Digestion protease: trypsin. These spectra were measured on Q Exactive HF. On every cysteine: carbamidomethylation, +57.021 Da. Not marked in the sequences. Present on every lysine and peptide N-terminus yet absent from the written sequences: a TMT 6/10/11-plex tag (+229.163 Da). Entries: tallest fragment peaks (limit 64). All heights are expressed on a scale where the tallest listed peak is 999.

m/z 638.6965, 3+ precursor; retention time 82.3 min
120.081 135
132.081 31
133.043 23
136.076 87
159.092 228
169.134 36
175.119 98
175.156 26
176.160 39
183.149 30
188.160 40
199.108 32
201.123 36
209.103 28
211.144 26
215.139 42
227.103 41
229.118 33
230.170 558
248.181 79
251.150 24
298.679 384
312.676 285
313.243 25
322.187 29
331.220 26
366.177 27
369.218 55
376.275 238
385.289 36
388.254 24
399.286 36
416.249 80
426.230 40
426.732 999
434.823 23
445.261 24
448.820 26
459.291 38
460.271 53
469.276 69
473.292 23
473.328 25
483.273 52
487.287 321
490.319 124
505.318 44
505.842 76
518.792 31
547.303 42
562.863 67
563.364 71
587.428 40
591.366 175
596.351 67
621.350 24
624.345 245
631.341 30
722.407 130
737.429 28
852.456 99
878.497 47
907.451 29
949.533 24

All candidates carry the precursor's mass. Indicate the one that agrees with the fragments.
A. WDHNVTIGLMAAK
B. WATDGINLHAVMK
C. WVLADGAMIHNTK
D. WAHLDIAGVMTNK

Choice D (WAHLDIAGVMTNK). Matched b and y ions: 2 for A, 3 for B, 3 for C and 17 for D.

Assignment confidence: almost certain, 99%
Fragment matches:
| m/z | ion |
|---|---|
| 159.092 | imm. W |
| 201.123 | int LD-CO |
| 209.103 | int AH |
| 229.118 | int LD |
| 230.170 | intact tag |
| 251.150 | int HL |
| 312.676 | b3++ |
| 322.187 | int AHL |
| 366.177 | int HLD |
| 369.218 | b4++ |
| 376.275 | y1 |
| 388.254 | a1 |
| 416.249 | b1 |
| 426.732 | b5++ |
| 459.291 | a2 |
| 469.276 | b2-H2O |
| 473.292 | y2-NH3 |
| 483.273 | b6++ |
| 487.287 | b2 |
| 490.319 | y2 |
| 518.792 | b7++ |
| 547.303 | b8++ |
| 591.366 | y3 |
| 596.351 | a3 |
| 624.345 | b3 |
| 722.407 | y4 |
| 737.429 | b4 |
| 852.456 | b5 |
| 878.497 | y6 |
| 949.533 | y7 |